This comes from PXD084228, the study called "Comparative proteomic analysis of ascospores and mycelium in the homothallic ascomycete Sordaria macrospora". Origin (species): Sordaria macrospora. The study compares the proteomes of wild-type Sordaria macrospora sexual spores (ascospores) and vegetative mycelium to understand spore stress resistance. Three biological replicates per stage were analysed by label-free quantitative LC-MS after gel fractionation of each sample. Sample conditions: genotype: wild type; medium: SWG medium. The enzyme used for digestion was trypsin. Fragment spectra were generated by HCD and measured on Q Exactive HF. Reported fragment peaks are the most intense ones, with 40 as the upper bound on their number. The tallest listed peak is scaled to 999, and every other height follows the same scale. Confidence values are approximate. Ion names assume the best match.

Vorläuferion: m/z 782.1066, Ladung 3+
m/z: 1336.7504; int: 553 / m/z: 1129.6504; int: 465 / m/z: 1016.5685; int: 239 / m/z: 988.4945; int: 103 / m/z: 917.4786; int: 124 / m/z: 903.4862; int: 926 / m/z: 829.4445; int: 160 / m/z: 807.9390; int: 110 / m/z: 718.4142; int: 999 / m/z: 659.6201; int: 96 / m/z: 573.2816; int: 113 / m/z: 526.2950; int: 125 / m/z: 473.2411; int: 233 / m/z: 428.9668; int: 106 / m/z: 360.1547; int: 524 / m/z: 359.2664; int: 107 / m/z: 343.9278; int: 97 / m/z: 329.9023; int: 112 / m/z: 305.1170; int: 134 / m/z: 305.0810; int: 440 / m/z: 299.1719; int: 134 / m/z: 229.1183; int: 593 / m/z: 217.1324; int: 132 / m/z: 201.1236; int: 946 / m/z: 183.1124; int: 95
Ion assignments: 359.2664 y3 +IVK | 718.4142 y6 +PFD | 903.4862 y8 +GQ | 1016.5685 y9 +I | 1129.6504 y10 +L | 229.1183 b2 +DL | 917.4786 b10 | 988.4945 b11 +A | 829.4445 y7-NH3 | 201.1236 a2 | 299.1719 internal AQV | 360.1547 internal PFD | 473.2411 internal PFDI
Leading candidate: DLFSGAVGGIAQVLIGQPFDIVK
Confidence: fairly high, 90%
Other possibilities: none in contention
Calculated monoisotopic mass: 2343.2838 Da
Precursor mass error: +6.0 ppm
Bond coverage: 8 of 22
Species: Sordaria macrospora